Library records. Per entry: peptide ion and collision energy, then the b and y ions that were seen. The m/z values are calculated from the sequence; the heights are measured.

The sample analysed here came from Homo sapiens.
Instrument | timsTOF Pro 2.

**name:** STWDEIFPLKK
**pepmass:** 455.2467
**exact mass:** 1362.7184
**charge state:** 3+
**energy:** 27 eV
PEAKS
(989.567 58) y8+
(874.540 21) y7+
(745.497 30) y6+
(632.413 77) y5+
(619.236 23) b5+
(588.327 47) y9++
(495.287 43) y8++
(490.193 19) b4+
(485.345 100) y4+
(388.292 25) y3+
(375.166 26) b3+
(275.208 38) y2+

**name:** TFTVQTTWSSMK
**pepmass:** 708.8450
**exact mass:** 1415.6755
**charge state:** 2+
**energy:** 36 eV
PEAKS
(1168.567 29) y10+
(1067.519 45) y9+
(968.451 50) y8+
(840.392 100) y7+
(779.393 10) b7+
(739.344 20) y6+
(678.346 40) b6+
(638.297 35) y5+
(577.298 47) b5+
(452.217 75) y4+
(365.185 57) y3+
(350.171 60) b3+

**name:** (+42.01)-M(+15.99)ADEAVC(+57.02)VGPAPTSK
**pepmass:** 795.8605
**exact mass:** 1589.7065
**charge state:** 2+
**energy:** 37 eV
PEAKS
(1159.476 51) b11+
(1086.561 69) y11+
(1015.524 53) y10+
(916.456 43) y9+
(835.296 100) b7+
(756.425 72) y8+
(675.265 32) b6+
(657.357 59) y7+
(600.335 66) y6+
(503.282 32) y5+
(432.245 87) y4+
(376.117 77) b3+

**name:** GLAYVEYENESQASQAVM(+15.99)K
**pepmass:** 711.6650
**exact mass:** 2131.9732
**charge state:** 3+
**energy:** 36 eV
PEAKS
(1500.663 40) y13+
(1208.558 44) y11+
(1168.516 49) b10+
(1094.515 36) y10+
(965.472 78) y9+
(925.430 49) b8+
(878.440 5) y8+
(796.388 36) b7+
(750.381 100) y7+
(679.344 59) y6+
(504.282 54) b5+
(464.254 43) y4+
(405.213 68) b4+
(393.217 50) y3+
(375.694 53) y7++
(242.150 50) b3+

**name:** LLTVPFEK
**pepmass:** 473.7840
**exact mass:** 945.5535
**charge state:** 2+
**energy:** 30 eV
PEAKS
(833.477 76) y7+
(720.393 55) y6+
(619.345 100) y5+
(520.277 78) y4+
(423.224 32) y3+

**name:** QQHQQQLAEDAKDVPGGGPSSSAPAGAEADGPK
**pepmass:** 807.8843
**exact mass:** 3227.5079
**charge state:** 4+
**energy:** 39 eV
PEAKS
(1244.575 75) y14+
(1159.044 40) b23++
(1157.543 26) y13+
(1091.523 21) b9+
(1070.511 37) y12+
(983.479 50) y11+
(944.451 43) b18++
(915.940 50) b17++
(912.442 100) y10+
(912.424 30) y21++
(891.443 48) b7+
(887.429 51) b16++
(815.389 26) y9+
(810.392 37) b14++
(778.359 8) b6+
(744.352 20) y8+
(687.331 52) y7+
(650.300 34) b5+
(616.294 39) y6+
(603.779 38) b10++
(522.242 34) b4+
(456.725 51) y10++
(446.225 64) b7++
(416.214 34) y4+
(301.187 33) y3+

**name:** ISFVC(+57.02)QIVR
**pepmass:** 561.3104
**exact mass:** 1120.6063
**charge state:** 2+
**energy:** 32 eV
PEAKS
(1008.530 100) y8+
(921.497 53) y7+
(774.429 85) y6+
(675.361 41) y5+
(515.330 53) y4+

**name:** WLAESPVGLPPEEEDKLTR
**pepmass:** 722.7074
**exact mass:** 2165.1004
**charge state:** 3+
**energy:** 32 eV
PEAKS
(990.518 69) y18++
(953.509 35) b9+
(933.976 100) y17++
(898.457 73) y16++
(790.420 96) y14++
(607.307 83) y10++
(587.282 74) b5+
(500.250 53) b4+